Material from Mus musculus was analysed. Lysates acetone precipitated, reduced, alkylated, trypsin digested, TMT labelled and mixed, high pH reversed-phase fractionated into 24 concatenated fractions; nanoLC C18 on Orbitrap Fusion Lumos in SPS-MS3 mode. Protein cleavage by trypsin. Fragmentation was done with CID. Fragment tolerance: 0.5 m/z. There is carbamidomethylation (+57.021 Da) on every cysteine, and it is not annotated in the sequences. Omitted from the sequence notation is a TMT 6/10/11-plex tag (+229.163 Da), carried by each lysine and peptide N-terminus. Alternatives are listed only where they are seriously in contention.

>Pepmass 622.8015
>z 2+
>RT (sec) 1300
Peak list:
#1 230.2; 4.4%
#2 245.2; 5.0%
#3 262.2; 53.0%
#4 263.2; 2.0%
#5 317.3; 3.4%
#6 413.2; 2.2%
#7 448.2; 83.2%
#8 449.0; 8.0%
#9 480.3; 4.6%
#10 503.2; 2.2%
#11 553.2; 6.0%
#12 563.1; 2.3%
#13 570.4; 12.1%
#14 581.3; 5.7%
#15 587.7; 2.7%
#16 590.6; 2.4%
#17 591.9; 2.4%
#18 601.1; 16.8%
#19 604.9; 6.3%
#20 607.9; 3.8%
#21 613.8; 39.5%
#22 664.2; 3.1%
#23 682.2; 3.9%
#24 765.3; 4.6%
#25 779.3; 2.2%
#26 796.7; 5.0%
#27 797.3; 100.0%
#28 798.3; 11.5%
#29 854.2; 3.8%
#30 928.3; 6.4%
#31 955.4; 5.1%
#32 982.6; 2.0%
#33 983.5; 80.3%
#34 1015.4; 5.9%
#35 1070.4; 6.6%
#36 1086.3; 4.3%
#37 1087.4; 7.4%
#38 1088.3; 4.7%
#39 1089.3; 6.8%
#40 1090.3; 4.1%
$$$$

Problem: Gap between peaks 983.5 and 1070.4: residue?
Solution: The residue matching the gap of 86.9 is serine (S), residue mass 87.0.

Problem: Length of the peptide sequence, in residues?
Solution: Number of residues: 9.

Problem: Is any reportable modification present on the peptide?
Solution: The answer is no.

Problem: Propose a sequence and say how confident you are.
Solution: SYTTDGESR (99%)

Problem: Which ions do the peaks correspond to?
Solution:
245.2,y2-NH3
262.2,y2
317.3,b1
448.2,y4
449.0,y4 isotope
480.3,b2
553.2,a3
581.3,b3
613.8,prec-H2O(2+)
682.2,b4
765.3,y7
779.3,b5-H2O
797.3,b5
798.3,b5 isotope
854.2,b6
928.3,y8
955.4,a7
983.5,b7
1070.4,b8

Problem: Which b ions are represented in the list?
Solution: b1, b2, b3, b4, b5, b6, b7 and b8.

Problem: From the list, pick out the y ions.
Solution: y2, y4, y7 and y8.